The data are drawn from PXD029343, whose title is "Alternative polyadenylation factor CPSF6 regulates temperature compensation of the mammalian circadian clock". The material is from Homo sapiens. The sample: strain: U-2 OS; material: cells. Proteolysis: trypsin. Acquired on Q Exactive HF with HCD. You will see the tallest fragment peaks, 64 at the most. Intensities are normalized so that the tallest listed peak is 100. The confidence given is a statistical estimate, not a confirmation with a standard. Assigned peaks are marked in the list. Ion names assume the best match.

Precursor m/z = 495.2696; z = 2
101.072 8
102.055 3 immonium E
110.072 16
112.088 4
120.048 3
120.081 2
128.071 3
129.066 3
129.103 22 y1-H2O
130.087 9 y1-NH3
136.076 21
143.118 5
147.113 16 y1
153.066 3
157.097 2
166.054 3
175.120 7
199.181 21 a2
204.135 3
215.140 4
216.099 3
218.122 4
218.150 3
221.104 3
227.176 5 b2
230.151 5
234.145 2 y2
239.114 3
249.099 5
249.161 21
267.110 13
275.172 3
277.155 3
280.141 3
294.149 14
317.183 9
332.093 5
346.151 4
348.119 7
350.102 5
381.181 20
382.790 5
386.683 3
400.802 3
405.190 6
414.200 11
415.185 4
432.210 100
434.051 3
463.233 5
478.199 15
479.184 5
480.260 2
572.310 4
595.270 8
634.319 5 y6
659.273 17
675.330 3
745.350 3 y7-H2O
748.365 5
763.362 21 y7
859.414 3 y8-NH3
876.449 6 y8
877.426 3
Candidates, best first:
- IIENNTASK, 0.99
Share of listed intensity explained: 22%; From protein: Probable ATP-dependent RNA helicase DDX60 (DDX60, Q8IY21); Measured neutral mass: 988.525 Da; Order taken from the database: N4-A7